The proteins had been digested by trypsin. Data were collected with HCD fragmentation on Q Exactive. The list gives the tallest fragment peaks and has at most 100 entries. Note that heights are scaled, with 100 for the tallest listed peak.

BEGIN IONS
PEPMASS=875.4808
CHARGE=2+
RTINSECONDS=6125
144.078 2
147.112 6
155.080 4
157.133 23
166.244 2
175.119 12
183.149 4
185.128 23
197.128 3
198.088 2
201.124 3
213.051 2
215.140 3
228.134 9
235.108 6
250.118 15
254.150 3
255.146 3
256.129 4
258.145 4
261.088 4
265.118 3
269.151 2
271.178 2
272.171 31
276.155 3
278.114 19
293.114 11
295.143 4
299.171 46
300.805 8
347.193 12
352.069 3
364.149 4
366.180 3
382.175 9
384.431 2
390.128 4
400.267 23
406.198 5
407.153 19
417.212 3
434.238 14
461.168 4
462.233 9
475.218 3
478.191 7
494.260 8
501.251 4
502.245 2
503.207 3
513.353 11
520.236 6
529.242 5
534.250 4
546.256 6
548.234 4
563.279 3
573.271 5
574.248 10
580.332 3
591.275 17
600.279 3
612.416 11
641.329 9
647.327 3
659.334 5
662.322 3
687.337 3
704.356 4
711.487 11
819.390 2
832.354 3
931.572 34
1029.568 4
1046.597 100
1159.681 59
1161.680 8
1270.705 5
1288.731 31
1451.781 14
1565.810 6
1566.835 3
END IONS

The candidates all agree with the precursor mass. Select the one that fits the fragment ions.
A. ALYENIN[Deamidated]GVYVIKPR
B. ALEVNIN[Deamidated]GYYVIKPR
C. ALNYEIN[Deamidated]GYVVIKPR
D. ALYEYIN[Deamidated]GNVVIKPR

Pick C, ALNYEIN[Deamidated]GYVVIKPR. b and y ions matched in the spectrum: 13 for A, 7 for B, 18 for C and 8 for D.

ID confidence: 0.99
Peak assignments: 1046.597 = y9, 1159.681 = y10, 299.171 = b3, 931.572 = y8, 272.171 = y2, 1288.731 = y11, 157.133 = a2, 400.267 = y3, 185.128 = b2, 407.153 = int. NYE, 278.114 = int. NY, 591.275 = b5, 250.118 = int. NY-CO, 1451.781 = y12, 434.238 = a4, 175.119 = y1, 293.114 = int. YE, 513.353 = y4, 612.416 = y5, 711.487 = y6, 574.248 = b5-NH3, 228.134 = int. LN, 462.233 = b4, 1565.810 = y13, 520.236 = int. LNYE, 1270.705 = y11-H2O, 406.198 = int. YEI, 573.271 = b5-H2O, 1029.568 = y9-NH3, 704.356 = b6, 255.146 = y2-NH3, 563.279 = a5, 265.118 = int. YE-CO, 687.337 = b6-NH3, 819.390 = b7, 271.178 = a3